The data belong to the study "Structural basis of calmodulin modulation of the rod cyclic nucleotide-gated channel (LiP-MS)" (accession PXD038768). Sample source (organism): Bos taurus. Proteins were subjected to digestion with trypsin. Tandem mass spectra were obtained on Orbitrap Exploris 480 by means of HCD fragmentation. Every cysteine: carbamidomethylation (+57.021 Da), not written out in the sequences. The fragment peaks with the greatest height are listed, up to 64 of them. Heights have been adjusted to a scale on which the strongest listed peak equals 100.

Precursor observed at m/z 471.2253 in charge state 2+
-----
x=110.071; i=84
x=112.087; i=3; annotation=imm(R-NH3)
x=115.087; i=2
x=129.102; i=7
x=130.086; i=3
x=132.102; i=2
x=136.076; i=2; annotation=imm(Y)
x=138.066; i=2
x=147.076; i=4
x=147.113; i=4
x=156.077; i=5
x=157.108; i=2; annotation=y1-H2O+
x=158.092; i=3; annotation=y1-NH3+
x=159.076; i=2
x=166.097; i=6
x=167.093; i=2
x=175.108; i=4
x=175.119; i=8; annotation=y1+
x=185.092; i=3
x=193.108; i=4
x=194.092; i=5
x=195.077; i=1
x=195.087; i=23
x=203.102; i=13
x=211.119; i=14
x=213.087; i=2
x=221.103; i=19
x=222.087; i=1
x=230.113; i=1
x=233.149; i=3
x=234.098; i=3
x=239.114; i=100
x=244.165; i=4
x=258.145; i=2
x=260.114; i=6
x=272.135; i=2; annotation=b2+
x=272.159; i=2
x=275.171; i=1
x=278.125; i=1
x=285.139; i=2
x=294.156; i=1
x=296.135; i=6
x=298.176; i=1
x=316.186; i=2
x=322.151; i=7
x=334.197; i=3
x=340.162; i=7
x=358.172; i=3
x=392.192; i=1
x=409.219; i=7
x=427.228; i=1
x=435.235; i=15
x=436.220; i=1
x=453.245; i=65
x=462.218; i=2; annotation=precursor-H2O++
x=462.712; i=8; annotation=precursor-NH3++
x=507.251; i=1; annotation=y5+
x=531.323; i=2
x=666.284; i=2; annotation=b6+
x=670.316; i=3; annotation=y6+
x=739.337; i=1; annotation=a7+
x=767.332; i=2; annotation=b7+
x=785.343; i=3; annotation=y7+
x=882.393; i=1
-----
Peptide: RDYSSGTR (leaning)